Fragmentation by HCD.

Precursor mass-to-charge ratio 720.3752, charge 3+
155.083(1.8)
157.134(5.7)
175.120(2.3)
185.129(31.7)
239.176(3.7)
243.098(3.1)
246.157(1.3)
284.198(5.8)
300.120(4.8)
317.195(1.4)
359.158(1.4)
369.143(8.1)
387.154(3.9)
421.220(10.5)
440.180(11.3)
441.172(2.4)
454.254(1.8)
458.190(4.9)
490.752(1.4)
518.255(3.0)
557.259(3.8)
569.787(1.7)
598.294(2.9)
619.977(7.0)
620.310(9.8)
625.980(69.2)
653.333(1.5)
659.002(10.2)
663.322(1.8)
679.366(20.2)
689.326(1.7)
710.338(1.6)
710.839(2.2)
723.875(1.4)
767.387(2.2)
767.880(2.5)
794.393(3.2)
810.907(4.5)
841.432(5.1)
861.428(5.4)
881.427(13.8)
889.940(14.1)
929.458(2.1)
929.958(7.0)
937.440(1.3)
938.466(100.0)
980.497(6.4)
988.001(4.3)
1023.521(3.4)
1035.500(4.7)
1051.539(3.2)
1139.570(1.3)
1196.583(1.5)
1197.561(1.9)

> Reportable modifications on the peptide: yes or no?
No, there is none to report.

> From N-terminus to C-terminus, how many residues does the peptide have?
A total of 20 residues.

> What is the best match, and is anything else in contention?
IAVPGTSSSRPQHPGQQQQR 99%

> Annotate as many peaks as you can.
155.083: int. PG
157.134: a2
175.120: y1
185.129: b2
284.198: b3
421.220: y7++
625.980: y17+++
659.002: y18+++
723.875: y12++
767.387: y13++
810.907: y14++
841.432: y7
861.428: y15++
881.427: y16-NH3++
889.940: y16++
929.458: y17-H2O++
929.958: y17-NH3++
938.466: y17++
988.001: y18++
1023.521: y19++